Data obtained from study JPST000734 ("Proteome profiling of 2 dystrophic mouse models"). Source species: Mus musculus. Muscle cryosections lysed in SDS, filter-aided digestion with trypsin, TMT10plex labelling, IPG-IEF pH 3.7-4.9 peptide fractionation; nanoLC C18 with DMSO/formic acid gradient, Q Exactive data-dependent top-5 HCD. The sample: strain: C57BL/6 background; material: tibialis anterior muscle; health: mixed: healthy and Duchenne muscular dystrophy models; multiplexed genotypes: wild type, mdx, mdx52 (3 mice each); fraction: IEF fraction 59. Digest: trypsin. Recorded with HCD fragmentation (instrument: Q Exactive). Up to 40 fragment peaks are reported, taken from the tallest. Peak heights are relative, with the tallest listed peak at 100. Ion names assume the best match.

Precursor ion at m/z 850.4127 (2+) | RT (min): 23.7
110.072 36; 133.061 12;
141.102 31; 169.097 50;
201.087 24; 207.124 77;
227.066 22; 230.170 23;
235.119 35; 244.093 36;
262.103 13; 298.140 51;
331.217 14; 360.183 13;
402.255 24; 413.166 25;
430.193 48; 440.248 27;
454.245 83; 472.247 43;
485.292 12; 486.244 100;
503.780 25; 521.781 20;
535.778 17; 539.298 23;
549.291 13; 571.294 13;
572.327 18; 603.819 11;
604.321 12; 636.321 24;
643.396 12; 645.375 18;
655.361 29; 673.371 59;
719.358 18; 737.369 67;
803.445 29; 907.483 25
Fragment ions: y1 = 133.061; y2 = 262.103; y4 = 430.193; b1 = 331.217; b2 = 402.255; b3 = 549.291; b4 = 636.321; b5 = 737.369; b7²⁺ = 486.244; b8²⁺ = 535.778; b9²⁺ = 571.294; y2-H2O = 244.093; y4-NH3 = 413.166; b3-CH4SO = 485.292; b4-CH4SO = 572.327; b5-CH4SO = 673.371; b5-H2O = 719.358; b7-CH4SO = 907.483; internal AEP = 298.140; immonium H = 110.072; whole tag = 230.170
Leading candidate: [+229.1629]-TAM[+15.9949]STPHVAEPAEN (0.99)
Modified residues: a TMT 6/10/11-plex tag on the N-terminus and oxidation on M3; Formula: C68[13C]4H115N18[15N]O26S; Calculated mass: 1698.8086 Da; Mass error: +1.3 ppm; Bonds covered: 11 of 13; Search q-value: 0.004; Protein match: Moesin (Msn, P26041); Taxon: Mus musculus; Termini: one end was not made by the enzyme; Order not fixed by the main ion series: P6-H7, P11-A12